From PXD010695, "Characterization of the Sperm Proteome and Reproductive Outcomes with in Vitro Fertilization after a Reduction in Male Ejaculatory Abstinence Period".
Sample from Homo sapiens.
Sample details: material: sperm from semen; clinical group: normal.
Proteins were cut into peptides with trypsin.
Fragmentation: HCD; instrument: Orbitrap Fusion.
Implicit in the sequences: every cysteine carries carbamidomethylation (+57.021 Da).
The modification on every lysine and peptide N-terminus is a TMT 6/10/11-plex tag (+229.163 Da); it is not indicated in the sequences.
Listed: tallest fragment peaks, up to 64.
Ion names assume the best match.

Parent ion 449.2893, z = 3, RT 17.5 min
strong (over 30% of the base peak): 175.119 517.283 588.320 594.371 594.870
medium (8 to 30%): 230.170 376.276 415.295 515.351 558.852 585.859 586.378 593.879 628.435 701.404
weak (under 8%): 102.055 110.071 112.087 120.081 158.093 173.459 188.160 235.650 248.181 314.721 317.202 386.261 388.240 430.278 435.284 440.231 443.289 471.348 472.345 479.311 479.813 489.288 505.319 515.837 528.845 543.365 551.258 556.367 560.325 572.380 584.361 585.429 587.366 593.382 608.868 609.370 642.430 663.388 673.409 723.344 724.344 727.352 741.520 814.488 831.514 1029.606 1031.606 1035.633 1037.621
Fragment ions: imm. E (102.055); imm. R-NH3 (112.087); y1-NH3 (158.093); y1 (175.119); intact tag (230.170); y3-NH3++ (314.721); b1 (317.202); b2 (388.240); y5++ (415.295); precursor-H2O+++ (443.289); y6++ (479.813); a3 (489.288); y2-NH3 (515.351); b3 (517.283); a4 (560.325); b7++ (586.378); b4 (588.320); y3-NH3 (628.435); a5 (673.409); b5 (701.404); y4-NH3 (741.520); b6 (814.488)
Plausible peptides: {"SAEAILKR": "high"}
Modifications: only the fixed ones | Chemical formula: C54[13C]8H110N14[15N]2O16 | Error: -2.5 ppm | Share of listed intensity explained: 46% | Bonds covered: 7 of 7 | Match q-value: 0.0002 | Protein match: Rabankyrin-5 (ANKFY1, Q9P2R3) | Position in protein: 852-859 | Organism: Homo sapiens | Precursor neutral mass: 1344.846 Da | Stretches of unproven order: none